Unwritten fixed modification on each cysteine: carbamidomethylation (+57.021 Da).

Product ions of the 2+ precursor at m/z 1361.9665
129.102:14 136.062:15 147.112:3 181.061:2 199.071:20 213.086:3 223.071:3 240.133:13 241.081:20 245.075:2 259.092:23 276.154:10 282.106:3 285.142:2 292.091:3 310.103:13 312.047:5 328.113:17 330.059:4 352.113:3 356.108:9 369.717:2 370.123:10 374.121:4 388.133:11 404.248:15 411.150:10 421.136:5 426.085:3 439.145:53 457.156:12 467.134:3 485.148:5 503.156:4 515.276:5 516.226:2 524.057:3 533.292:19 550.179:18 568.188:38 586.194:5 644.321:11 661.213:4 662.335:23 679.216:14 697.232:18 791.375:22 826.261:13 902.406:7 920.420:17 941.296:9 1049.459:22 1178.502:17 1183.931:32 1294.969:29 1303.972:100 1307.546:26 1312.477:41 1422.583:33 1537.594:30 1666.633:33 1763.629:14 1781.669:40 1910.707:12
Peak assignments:
m/z 129.102: y(1)-18
m/z 147.112: y(1)
m/z 241.081: b(2)-18
m/z 245.075: internal ED
m/z 259.092: b(2)
m/z 276.154: y(2)
m/z 328.113: b(3)-98
m/z 356.108: internal EED-18
m/z 370.123: internal EEE-18
m/z 374.121: internal EED
m/z 388.133: internal EEE
m/z 404.248: y(3)
m/z 426.085: b(3)
m/z 457.156: b(4)-98
m/z 515.276: y(4)-18
m/z 516.226: internal EEEK
m/z 533.292: y(4)
m/z 586.194: b(5)-98
m/z 644.321: y(5)-18
m/z 662.335: y(5)
m/z 791.375: y(6)
m/z 902.406: y(7)-18
m/z 920.420: y(7)
m/z 1049.459: y(8)
m/z 1178.502: y(9)
m/z 1183.931: y(19)-98(2+)
m/z 1307.546: y(10)
m/z 1422.583: y(11)
m/z 1537.594: y(12)
m/z 1666.633: y(13)
m/z 1781.669: y(14)
m/z 1910.707: y(15)
Interpretation: EES[Phospho]EEEEDEDDEEEEEEEKEK (confident, 99%)
Formula: C102H152N23O62P; Precursor mass error: -0.0 ppm; Explained intensity: 52%; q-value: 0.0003; From protein: Protein DEK (DEK, P35659); Position in protein: 30-50; Precursor neutral mass: 2721.918 Da; Residues whose order the peaks leave open: none

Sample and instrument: The sample derives from Homo sapiens. Conditions of this sample: material: cancer cell line. The digesting enzyme was trypsin. The data come from Q Exactive Plus.